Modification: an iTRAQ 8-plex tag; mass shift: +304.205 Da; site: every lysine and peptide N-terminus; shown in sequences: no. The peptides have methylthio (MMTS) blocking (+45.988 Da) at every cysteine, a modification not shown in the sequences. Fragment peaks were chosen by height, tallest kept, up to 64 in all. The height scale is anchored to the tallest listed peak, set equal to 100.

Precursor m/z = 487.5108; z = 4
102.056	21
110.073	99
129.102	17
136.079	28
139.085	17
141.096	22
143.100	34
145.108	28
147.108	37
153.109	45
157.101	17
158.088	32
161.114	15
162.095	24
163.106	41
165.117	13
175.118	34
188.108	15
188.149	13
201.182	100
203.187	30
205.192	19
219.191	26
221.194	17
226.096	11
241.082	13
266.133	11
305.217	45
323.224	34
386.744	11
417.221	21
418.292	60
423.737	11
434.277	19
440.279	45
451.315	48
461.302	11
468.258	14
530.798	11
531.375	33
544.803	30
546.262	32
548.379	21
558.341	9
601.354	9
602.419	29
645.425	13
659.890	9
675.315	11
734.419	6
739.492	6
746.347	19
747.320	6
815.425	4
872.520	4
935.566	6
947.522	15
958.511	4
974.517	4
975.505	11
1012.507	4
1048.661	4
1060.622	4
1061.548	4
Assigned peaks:
- y1 +R, 175.118
- y3 +NQ, 417.221
- y4 +E, 546.262
- y5 +E, 675.315
- y6 +A, 746.347
- b4++, 423.737
- b5 +E, 975.505
- b6++ +L, 544.803
- b7++ +L, 601.354
- a5, 947.522
- imm(E), 102.056
Likeliest peptide: RQQEELLAEENQR
P(correct): 90%
Error: +0.9 ppm
Intensity explained: 15%
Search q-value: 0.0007
Protein: Plectin (PLEC, Q15149)
Location: 2718-2730
Residues the ladder does not order: R1-E4, N11-Q12

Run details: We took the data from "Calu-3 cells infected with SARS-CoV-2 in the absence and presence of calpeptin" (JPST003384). The origin of the sample is Homo sapiens. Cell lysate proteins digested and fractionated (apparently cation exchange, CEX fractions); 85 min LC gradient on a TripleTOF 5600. Experimental condition: strain: Calu-3; material: cells. The peptides result from digestion with trypsin. The measurements were made on TripleTOF 5600.